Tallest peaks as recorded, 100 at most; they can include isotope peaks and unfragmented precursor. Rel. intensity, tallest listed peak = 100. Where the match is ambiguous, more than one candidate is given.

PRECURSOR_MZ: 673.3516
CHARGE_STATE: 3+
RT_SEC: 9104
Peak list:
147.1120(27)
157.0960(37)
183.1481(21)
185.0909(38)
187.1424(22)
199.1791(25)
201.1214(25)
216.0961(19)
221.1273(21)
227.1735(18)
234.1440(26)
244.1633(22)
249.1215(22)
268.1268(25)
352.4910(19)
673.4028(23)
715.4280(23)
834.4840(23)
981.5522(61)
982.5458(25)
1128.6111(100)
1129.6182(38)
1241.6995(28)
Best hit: PSTFESQLFFSRPFLSK
Assignment confidence: probable
PTMs: none
Calculated mass: 2017.0309 Da
Precursor error: +1.0 ppm
Intensity explained: 71%
Backbone bonds with an ion: 7 of 16
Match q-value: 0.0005
Organism: Saccharomyces cerevisiae
Order taken from the database: P1-S2, T3-Q7, S11-L15
Fragment assignments: 147.1120 [y1], 234.1440 [y2], 834.4840 [y7], 981.5522 [y8], 1128.6111 [y9], 1241.6995 [y10], 185.0909 [b2], 268.1268 [b3-H2O], 157.0960 [a2], 201.1214 [LS internal], 216.0961 [SQ internal], 221.1273 [TF-CO internal], 249.1215 [TF internal], 1129.6182 [y9 M+1]

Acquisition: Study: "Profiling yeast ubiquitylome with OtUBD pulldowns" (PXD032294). Origin (species): Saccharomyces cerevisiae. Experimental condition: material: whole cell lysate, affinity pulldown eluate; medium: YPD; time: mid-exponential phase. The digesting enzyme was trypsin. MS/MS acquired on Q Exactive.